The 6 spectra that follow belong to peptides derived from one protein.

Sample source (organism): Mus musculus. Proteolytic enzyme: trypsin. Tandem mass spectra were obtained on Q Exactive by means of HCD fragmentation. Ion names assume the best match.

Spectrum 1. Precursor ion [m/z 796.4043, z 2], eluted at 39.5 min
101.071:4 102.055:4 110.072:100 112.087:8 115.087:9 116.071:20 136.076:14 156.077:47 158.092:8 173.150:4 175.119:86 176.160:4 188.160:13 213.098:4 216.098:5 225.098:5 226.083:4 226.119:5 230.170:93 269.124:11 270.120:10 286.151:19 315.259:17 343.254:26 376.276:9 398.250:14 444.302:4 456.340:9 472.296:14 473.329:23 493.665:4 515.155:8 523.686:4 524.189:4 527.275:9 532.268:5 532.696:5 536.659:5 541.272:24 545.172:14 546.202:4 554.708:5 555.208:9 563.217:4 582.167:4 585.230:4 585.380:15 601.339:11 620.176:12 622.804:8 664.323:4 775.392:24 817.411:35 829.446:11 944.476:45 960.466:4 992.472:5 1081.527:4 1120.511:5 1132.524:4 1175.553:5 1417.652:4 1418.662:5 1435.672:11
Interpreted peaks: {"230.170": "tag ion", "175.119": "y1", "817.411": "b5", "343.254": "b1", "775.392": "y6", "286.151": "y2-H2O", "315.259": "a1", "472.296": "b2", "601.339": "b3", "158.092": "y1-NH3", "112.087": "R-NH3 immonium", "1175.553": "b8", "1120.511": "y9", "960.466": "b6", "101.071": "Q immonium", "102.055": "E immonium", "444.302": "a2"}
Proposed peptide: (+229.16)-LEETDE(+14.02)SQLER, 90%

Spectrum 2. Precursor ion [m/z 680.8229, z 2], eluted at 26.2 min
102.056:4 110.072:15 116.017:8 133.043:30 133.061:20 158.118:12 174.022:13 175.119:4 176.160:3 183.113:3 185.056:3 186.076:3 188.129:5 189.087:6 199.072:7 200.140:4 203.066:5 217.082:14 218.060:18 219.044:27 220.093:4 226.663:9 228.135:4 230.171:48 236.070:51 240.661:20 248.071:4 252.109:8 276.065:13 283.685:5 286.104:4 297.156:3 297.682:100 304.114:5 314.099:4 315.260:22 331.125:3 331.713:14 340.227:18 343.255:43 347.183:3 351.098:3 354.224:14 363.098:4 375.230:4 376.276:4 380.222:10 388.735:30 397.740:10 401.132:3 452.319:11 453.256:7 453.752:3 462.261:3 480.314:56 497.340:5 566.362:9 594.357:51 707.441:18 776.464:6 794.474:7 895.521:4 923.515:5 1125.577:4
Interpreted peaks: {"480.314": "b2", "594.357": "b3", "236.070": "y2", "230.171": "tag ion", "343.255": "b1", "133.043": "C(cam) immonium", "388.735": "b5-H2O(2+)", "315.260": "a1", "707.441": "b4", "218.060": "y2-H2O", "110.072": "H immonium", "217.082": "internal-SE", "276.065": "internal-DC(+57.02)", "452.319": "a2", "397.740": "b5(2+)", "566.362": "a3", "252.109": "internal-HN", "199.072": "internal-SE-H2O", "453.256": "b6-H2O(2+)", "794.474": "b5", "776.464": "b5-H2O", "189.087": "internal-SE-CO", "304.114": "internal-SES", "203.066": "internal-SD", "923.515": "b6", "363.098": "internal-SDC(+57.02)", "1125.577": "b8", "200.140": "internal-NL-CO", "102.056": "E immonium", "228.135": "internal-NL", "286.104": "internal-SES-H2O", "895.521": "a6", "248.071": "internal-DC(+57.02)-CO", "351.098": "y3", "185.056": "internal-SD-H2O", "453.752": "b6-NH3(2+)", "462.261": "b6(2+)"}
Proposed peptide: (+229.16)-IHNLSESDC(+57.02)G, 99%

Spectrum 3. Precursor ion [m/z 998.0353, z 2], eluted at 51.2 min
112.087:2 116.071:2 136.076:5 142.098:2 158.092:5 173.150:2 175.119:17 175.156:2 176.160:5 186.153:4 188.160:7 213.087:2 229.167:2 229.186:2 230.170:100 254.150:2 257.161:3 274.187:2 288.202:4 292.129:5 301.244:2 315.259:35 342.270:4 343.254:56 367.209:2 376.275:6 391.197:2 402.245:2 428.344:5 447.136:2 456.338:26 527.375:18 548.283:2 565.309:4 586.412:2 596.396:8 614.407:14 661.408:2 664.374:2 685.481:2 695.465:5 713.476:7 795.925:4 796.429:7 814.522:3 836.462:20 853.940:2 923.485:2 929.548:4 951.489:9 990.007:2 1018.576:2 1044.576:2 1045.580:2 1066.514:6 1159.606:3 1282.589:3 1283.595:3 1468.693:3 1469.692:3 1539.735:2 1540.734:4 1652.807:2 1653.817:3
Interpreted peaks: {"230.170": "tag ion", "343.254": "b1", "315.259": "a1", "456.338": "b2", "836.462": "y7", "527.375": "b3", "175.119": "y1", "614.407": "b4", "951.489": "y8", "596.396": "b4-H2O", "713.476": "b5", "1066.514": "y9", "136.076": "Y immonium", "158.092": "y1-NH3", "292.129": "internal-YQ", "695.465": "b5-H2O", "428.344": "a2", "1540.734": "y14+i", "565.309": "y4", "929.548": "b7", "1283.595": "y11+i", "1653.817": "y15+i", "1469.692": "y13+i", "814.522": "b6", "257.161": "y2-NH3", "1159.606": "b9", "1468.693": "y13", "1282.589": "y11", "1045.580": "b8+i", "586.412": "a4", "1539.735": "y14", "447.136": "internal-TDDD", "548.283": "y4-NH3", "274.187": "y2", "1044.576": "b8", "685.481": "a5", "391.197": "internal-VYQ", "1652.807": "y15", "402.245": "y3", "664.374": "y5", "112.087": "R-NH3 immonium"}
Proposed peptide: (+229.16)-IIASVTDDDATVYQVR, 99%

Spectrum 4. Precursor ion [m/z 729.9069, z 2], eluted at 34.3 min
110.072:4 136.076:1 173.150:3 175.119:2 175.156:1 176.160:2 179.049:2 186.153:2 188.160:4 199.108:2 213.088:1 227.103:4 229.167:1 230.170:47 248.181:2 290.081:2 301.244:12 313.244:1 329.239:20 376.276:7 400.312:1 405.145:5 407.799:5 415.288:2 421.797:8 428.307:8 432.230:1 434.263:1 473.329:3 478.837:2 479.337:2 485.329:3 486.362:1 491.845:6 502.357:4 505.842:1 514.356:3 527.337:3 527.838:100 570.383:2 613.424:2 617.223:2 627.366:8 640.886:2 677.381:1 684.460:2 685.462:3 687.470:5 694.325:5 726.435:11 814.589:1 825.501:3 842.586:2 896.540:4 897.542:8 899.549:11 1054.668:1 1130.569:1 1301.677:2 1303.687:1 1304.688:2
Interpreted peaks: {"527.838": "b6(2+)", "230.170": "tag ion", "329.239": "b1", "301.244": "a1", "421.797": "b4(2+)", "627.366": "internal-GK(+229.16)PD", "428.307": "b2", "405.145": "y3", "227.103": "internal-PE", "485.329": "b3", "514.356": "internal-VGK(+229.16)", "179.049": "y1", "640.886": "b8(2+)", "415.288": "internal-GK(+229.16)", "290.081": "y2-H2O", "199.108": "internal-PE-CO", "842.586": "b4", "617.223": "y5", "1054.668": "b6", "400.312": "a2", "814.589": "a4", "1130.569": "y8", "213.088": "internal-PD"}
Proposed peptide: (+229.16)-VVGK(+229.16)PDPEC(+57.02), 95%

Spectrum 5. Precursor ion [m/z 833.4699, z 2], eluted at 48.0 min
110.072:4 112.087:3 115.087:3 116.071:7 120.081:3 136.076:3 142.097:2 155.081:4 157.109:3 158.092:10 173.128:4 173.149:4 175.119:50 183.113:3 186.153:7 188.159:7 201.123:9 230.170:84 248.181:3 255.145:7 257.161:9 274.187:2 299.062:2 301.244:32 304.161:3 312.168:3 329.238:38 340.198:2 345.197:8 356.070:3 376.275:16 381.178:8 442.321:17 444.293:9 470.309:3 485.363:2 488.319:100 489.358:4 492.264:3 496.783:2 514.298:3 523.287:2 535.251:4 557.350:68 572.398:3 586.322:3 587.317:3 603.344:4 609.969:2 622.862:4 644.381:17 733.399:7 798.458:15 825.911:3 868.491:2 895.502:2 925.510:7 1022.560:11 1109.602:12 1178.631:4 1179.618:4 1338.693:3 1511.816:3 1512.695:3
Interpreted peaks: {"488.319": "y4", "230.170": "tag ion", "557.350": "b3", "175.119": "y1", "329.238": "b1", "301.244": "a1", "644.381": "b4", "442.321": "b2", "798.458": "b6", "1109.602": "y11", "1022.560": "y10", "158.092": "y1-NH3", "257.161": "y2-NH3", "201.123": "internal-TV", "381.178": "internal-PPAN(+0.98)", "925.510": "y9", "1178.631": "b10", "173.128": "internal-TV-CO", "535.251": "internal-PGPPAN(+0.98)", "155.081": "internal-PG", "603.344": "y5", "470.309": "y4-H2O", "586.322": "y5-NH3", "183.113": "internal-TV-H2O", "112.087": "R-NH3 immonium", "157.109": "y1-H2O", "895.502": "b7", "274.187": "y2", "868.491": "y8"}
Proposed peptide: (+229.16)-VLDSPGPPAN(+0.98)ITVR, 99%

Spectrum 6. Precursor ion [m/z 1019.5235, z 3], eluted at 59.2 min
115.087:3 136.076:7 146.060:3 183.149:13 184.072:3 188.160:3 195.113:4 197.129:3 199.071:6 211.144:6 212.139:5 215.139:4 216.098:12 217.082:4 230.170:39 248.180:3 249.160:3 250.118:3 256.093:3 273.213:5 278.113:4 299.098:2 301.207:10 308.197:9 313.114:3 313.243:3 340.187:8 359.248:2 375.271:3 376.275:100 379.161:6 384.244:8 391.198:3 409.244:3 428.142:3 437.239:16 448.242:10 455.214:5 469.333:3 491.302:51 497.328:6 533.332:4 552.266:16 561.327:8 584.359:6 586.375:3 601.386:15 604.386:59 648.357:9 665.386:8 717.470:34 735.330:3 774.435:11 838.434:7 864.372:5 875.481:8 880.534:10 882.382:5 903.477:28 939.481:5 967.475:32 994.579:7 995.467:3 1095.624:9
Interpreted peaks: {"376.275": "y1", "604.386": "y3", "491.302": "y2", "230.170": "tag ion", "717.470": "y4", "967.475": "b6", "903.477": "b6-CH4SO", "437.239": "internal-EPPL", "552.266": "internal-PPLED", "183.149": "internal-PL-CO", "216.098": "internal-TN", "774.435": "b5-CH4SO", "301.207": "b1", "880.534": "y5", "448.242": "b2", "648.357": "b4", "1095.624": "y7", "308.197": "internal-PPL", "384.244": "b2-CH4SO", "340.187": "internal-PLE", "561.327": "b3", "838.434": "b5", "136.076": "Y immonium", "994.579": "y6", "584.359": "b4-CH4SO", "199.071": "internal-SE-H2O", "211.144": "internal-PL", "379.161": "internal-TNY", "497.328": "b3-CH4SO", "939.481": "y15-H2O(2+)", "455.214": "internal-PLED", "273.213": "a1", "533.332": "a3", "217.082": "internal-SE", "215.139": "internal-IT", "195.113": "internal-PP", "278.113": "internal-SW(+3.99)", "197.129": "internal-IT-H2O", "250.118": "internal-SW(+3.99)-CO", "586.375": "y3-H2O", "391.198": "internal-LSW(+3.99)", "359.248": "y1-NH3"}
Proposed peptide: (+229.16)-AM(+15.99)LSW(+3.99)EPPLEDGGSEITNYIIDK(+229.16), 90%

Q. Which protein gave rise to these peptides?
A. Titin (Ttn, A2ASS6).